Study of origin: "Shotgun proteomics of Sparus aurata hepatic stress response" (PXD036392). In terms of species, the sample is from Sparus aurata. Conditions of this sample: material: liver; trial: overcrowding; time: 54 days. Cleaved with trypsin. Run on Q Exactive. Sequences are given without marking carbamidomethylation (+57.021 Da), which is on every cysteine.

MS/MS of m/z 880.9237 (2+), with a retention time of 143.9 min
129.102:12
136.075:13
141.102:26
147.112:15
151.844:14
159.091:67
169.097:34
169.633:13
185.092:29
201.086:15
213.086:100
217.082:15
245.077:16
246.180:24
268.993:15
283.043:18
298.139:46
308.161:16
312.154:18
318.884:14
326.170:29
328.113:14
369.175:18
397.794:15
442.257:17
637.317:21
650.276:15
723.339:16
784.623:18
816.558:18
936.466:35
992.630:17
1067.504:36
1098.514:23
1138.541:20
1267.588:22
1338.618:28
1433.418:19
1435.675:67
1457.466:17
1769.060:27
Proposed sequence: DPLPAEAMGEIFEDVK
ID confidence: very high
Theoretical neutral mass: 1759.8339 Da
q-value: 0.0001
Assignments: y1-18 at 129.102, int PA-28 at 141.102, y1 at 147.112, int PA at 169.097, a2 at 185.092, int AE at 201.086, b2 at 213.086, int ED-28 at 217.082, int ED at 245.077, y2 at 246.180, int PAE at 298.139, b3-18 at 308.161, b3 at 326.170, int PAEA at 369.175, y5 at 637.317, y8 at 936.466, y9 at 1067.504, y10 at 1138.541, y11 at 1267.588, y12 at 1338.618, y13 at 1435.675